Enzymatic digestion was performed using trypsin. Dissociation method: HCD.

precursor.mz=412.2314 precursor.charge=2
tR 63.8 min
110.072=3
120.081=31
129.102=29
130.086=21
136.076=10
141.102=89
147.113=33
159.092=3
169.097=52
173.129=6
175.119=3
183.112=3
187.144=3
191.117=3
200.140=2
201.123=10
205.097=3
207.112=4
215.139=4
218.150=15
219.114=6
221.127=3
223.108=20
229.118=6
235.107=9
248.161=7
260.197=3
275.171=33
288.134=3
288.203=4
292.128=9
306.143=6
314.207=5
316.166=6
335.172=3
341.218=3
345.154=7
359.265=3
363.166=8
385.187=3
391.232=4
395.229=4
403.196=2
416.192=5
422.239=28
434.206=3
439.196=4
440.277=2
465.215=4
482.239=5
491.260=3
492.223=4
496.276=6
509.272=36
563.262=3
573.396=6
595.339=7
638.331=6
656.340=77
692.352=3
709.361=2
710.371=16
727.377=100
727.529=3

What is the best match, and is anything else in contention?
{"IDVTFTK": "99%"}

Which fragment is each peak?
ion	m/z
Imm-F	120.081
y1-H2O	129.102
y1-NH3	130.086
y1	147.113
a2	201.123
b2	229.118
y2	248.161
y3	395.229
y4	496.276
y5	595.339
y6	710.371

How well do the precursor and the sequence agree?
The mass error is -0.6 ppm, as the calculated m/z is 412.2316.

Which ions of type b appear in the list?
b2.